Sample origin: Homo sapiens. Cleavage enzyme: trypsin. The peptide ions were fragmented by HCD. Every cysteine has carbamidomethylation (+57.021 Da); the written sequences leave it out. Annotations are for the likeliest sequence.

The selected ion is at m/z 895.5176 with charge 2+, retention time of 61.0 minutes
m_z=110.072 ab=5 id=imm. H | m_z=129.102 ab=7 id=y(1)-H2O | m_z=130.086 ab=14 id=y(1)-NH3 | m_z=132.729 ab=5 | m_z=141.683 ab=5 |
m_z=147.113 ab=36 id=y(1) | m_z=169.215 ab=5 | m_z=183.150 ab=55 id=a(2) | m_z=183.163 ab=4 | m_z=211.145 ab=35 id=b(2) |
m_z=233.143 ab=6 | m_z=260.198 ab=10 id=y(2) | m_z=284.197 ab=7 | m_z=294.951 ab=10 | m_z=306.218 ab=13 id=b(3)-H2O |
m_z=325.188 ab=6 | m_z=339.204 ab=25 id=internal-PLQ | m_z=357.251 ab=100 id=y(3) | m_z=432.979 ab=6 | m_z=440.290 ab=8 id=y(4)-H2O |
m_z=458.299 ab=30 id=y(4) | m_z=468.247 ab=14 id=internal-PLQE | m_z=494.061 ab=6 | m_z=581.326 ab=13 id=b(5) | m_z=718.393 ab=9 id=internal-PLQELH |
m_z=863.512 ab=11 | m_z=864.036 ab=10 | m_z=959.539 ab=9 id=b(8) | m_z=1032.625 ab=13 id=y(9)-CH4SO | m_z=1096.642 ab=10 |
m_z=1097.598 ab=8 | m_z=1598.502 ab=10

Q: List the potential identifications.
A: IPLQELHQM[Oxidation]ILTPIK (very strong, 99%)